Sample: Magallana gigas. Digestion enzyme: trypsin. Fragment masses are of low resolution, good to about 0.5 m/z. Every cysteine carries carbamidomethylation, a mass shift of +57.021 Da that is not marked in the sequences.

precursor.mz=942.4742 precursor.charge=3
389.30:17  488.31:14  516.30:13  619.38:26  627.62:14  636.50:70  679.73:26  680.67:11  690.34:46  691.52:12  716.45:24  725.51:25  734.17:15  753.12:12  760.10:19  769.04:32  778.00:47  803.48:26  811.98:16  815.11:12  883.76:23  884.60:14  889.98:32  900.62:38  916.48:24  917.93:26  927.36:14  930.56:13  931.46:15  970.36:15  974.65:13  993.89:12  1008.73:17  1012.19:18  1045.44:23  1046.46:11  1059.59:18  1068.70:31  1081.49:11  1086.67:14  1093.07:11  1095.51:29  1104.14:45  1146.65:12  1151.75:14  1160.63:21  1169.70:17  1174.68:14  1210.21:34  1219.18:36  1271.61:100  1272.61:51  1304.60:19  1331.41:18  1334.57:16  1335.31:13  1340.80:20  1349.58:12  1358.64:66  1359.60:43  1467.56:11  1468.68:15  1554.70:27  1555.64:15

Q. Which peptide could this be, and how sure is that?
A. GTPLFKVDDETTYSPEELLAMVLEK
Estimated probability: 0.99

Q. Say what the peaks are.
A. 389.30 (y3); 488.31 (y4); 516.30 (b5); 619.38 (y5); 636.50 (y11++); 679.73 (y12++); 690.34 (y6); 691.52 (y6 iso1); 725.51 (b13-H2O++ or b7-H2O); 734.17 (b13++); 769.04 (b14-H2O++); 778.00 (b14++); 803.48 (y7); 811.98 (y14++); 889.98 (y23+++); 916.48 (y8); 927.36 (y16++); 1012.19 (b18++); 1045.44 (y9); 1046.46 (y9 iso1); 1059.59 (b19-H2O++); 1068.70 (b19++); 1104.14 (b20++); 1146.65 (y20-H2O++); 1160.63 (b21-H2O++); 1169.70 (b21++); 1174.68 (y10); 1210.21 (b22-H2O++); 1219.18 (b22++); 1271.61 (y11); 1272.61 (y11 iso1); 1304.60 (b12); 1334.57 (y23++); 1358.64 (y12); 1359.60 (y12 iso1); 1467.56 (b13); 1554.70 (b14); 1555.64 (b14 iso1)

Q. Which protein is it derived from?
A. Hypoxia up-regulated protein 1 (CGI_10027129, K1QBF7), residues 136 to 160.

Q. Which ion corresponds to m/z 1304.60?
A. At m/z 1304.60 the ion is b12, which denotes the first 12 residues (GTPLFKVDDETT), charge 1+.

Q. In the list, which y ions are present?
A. y3, y4, y5, y6, y7, y8, y9, y10, y11, y12, y14, y16 and y23.

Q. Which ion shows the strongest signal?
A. Peak at m/z 1271.61, assigned y11: the last 11 residues (PEELLAMVLEK), charge 1+.